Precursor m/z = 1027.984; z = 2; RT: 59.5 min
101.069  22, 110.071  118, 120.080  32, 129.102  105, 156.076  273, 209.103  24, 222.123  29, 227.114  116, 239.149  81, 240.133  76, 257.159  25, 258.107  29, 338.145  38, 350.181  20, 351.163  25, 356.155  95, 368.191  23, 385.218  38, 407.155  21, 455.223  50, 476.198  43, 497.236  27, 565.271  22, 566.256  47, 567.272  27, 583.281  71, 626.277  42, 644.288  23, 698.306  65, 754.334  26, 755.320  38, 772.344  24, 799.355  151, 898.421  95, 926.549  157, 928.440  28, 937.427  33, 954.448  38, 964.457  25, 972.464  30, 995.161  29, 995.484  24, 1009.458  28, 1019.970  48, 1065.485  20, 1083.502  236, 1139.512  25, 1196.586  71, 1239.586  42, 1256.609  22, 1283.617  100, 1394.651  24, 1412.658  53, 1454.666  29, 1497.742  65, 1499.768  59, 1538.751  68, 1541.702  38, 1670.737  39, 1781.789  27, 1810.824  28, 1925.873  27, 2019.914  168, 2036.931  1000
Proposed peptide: QKQEEESLGQVTDQVEAH
Confidence: confident
Could also be: none in contention
Modifications: none | Molecular formula: C84H135N25O35 | Intensity explained: 54% | Cleavages seen: 15 of 17 | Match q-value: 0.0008 | Species: Mus musculus | Measured neutral mass: 2053.953 Da
Peaks accounted for:
  110.07 immonium H
  156.08 y1
  209.10 y2-H2O
  227.11 y2
  239.15 b2-H2O
  240.13 b2-NH3
  257.16 b2
  258.11 int. QE
  338.15 y3-H2O
  356.16 y3
  368.19 b3-NH3
  385.22 b3
  455.22 y4
  497.24 b4-NH3
  565.27 y5-H2O
  566.26 y5-NH3
  583.28 y5
  626.28 b5-NH3
  698.31 y6
  754.33 b6-H2O
  755.32 b6-NH3
  772.34 b6
  799.36 y7
  898.42 y8
  954.45 b8-H2O
  972.46 b8
  1009.46 y9-NH3
  1065.49 y10-H2O
  1083.50 y10
  1196.59 y11
  1239.59 b11-NH3
  1256.61 b11
  1283.62 y12
  1394.65 y13-H2O
  1412.66 y13
  1454.67 b13-H2O
  1541.70 y14
  1670.74 y15
  1781.79 y16-NH3
  1810.82 b16-H2O

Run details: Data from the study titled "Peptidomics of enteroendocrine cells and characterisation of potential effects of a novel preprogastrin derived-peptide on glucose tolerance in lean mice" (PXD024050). The sample was sourced from Mus musculus. These peptides were analyzed without prior protease digestion. For these measurements the instrument was Q Exactive.